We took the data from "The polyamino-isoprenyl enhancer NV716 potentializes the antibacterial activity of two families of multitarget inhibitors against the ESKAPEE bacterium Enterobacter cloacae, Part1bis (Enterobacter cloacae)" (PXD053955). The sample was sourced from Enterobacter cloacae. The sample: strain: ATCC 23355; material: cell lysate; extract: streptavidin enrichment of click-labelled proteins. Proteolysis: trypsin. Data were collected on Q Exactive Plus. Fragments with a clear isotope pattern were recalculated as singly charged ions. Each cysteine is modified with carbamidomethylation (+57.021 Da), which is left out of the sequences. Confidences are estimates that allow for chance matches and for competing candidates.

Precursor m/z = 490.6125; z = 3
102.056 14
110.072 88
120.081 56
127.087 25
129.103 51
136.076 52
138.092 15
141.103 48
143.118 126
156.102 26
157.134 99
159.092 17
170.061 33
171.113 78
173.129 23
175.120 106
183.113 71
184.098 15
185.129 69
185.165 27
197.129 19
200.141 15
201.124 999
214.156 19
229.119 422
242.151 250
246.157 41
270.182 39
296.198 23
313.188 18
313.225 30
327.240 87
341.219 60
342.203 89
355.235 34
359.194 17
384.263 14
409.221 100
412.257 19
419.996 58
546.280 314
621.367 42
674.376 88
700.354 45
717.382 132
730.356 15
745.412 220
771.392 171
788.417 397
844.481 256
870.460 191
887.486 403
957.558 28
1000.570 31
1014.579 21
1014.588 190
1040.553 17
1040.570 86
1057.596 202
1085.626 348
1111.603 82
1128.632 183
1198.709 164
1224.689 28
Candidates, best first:
1. DLLAGIVAK[+43.0058]HYAR | 0.90
Modified residues: carbamylation on K9
Theoretical neutral mass: 1468.8150 Da
Intensity explained: 71%
Bond coverage: 11 of 12
Measured neutral mass: 1468.816 Da
Peak labels: 110.07 -> H immonium, 136.08 -> Y immonium, 143.12 -> int. GI-CO, 157.13 -> int. LA-CO, 171.11 -> int. GI, 175.12 -> y1, 185.13 -> int. LA, 201.12 -> a2, 229.12 -> b2, 242.15 -> int. LAG, 246.16 -> y2, 270.18 -> int. GIV, 341.22 -> int. AGIV, 342.20 -> b3, 355.24 -> int. LLAG, 359.19 -> y5++, 409.22 -> y3, 546.28 -> y4, 621.37 -> y11++, 700.35 -> y5-NH3, 717.38 -> y5, 771.39 -> y6-NH3, 788.42 -> y6, 870.46 -> y7-NH3, 887.49 -> y7, 1000.57 -> y8, 1040.57 -> y9-NH3, 1057.60 -> y9, 1111.60 -> y10-NH3, 1128.63 -> y10, 1224.69 -> b11